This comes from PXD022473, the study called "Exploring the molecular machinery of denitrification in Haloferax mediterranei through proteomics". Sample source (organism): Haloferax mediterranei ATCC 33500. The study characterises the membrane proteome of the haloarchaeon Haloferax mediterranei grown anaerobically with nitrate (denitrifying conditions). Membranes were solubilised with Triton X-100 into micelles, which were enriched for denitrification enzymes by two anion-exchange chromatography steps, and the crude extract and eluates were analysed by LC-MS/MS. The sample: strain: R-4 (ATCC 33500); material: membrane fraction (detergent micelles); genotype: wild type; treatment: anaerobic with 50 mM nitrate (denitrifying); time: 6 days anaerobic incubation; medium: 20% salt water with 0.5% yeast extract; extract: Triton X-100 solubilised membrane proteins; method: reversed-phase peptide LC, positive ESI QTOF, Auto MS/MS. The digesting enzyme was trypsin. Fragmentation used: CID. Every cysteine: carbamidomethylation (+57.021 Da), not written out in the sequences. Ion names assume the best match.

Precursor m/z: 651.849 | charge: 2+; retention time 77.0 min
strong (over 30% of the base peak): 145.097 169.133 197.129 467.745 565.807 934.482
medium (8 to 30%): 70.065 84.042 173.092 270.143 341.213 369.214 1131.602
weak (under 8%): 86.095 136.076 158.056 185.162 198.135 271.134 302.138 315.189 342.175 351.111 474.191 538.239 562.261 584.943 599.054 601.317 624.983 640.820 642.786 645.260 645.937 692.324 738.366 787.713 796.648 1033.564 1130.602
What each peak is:
| m/z | ion |
|---|---|
| 70.065 | P immonium |
| 86.095 | L/I immonium |
| 145.097 | a2 |
| 173.092 | b2 |
| 270.143 | b3 |
| 369.214 | b4 |
| 738.366 | y7 |
| 934.482 | y9 |
| 1033.564 | y10 |
| 1130.602 | y11 |
Rank 1: TAPVPVITLSPGE, carrying a sodium ion in place of a proton (+21.982 Da) at an undetermined site
Assignment confidence: 40%
Other possibilities: none in contention